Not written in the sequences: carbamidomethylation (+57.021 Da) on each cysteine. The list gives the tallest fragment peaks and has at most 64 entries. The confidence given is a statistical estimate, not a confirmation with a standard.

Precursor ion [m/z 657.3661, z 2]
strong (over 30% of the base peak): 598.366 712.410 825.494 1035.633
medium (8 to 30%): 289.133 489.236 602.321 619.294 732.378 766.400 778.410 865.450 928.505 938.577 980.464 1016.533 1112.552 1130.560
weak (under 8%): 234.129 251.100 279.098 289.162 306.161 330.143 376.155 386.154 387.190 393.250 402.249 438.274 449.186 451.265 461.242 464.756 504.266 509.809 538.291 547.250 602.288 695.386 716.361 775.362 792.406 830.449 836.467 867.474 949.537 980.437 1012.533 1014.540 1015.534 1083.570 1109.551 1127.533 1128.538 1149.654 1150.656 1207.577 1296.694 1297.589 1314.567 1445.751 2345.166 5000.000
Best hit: YDPILNPVLNR
How sure: 0.99
Mods: none | Calculated mass: 1312.7139 Da | Precursor error: +2.8 ppm | Bonds covered: 8 of 10 | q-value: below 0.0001 | Precursor neutral mass: 1312.718 Da
Annotated peaks:
m/z 251.100: a2
m/z 279.098: b2
m/z 289.162: y2
m/z 376.155: b3
m/z 402.249: y3
m/z 438.274: internal PILN
m/z 461.242: a4
m/z 489.236: b4
m/z 509.809: y9-NH3^2
m/z 598.366: y5
m/z 602.321: b5
m/z 695.386: y6-NH3
m/z 712.410: y6
m/z 716.361: b6
m/z 825.494: y7
m/z 938.577: y8
m/z 1035.633: y9
m/z 1150.656: y10
Apparently also in the isolation window: WFDSPTEIYR, 2+, precursor 657.31. Ions: b3 449.186, y3 451.265, y6 778.410, y8 980.464, y9 1127.533

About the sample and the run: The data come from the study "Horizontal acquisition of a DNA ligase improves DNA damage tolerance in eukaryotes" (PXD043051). Source organism: Adineta vaga. Peptides were generated by digestion with trypsin. Acquisition instrument: timsTOF Pro.